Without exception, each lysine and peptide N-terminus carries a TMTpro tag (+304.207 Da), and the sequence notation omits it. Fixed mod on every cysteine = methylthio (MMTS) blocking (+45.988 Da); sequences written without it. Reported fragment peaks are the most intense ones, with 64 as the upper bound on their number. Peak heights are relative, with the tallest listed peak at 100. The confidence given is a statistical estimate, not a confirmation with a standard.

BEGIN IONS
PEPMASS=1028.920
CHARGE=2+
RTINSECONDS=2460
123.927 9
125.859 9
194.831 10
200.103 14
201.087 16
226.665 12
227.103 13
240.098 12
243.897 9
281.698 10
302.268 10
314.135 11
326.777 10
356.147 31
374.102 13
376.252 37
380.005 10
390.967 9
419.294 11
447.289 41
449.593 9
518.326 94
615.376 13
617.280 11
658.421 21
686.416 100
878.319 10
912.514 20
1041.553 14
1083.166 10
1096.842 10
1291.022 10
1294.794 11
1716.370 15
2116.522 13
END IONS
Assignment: AAAPAPEEEM(+15.99)DECEQA
Reliability: probable
Mods: oxidation on M10
Chemical formula: C76[13C]7H130N18[15N]2O34S3
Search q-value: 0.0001
Protein's organism: Homo sapiens
Observed mass: 2055.825 Da
What each peak is: 376.252 -> b1, 447.289 -> b2, 518.326 -> b3, 615.376 -> b4, 686.416 -> b5, 912.514 -> b7, 1041.553 -> b8, 200.103 -> y2-H2O, 201.087 -> y2-NH3, 419.294 -> a2, 658.421 -> a5, 227.103 -> int. PE, 356.147 -> int. PEE

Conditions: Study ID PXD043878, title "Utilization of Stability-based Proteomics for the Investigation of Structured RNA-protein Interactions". The sample was prepared from Homo sapiens. Proteolysis: trypsin. Recorded with HCD fragmentation (instrument: Orbitrap Exploris 480).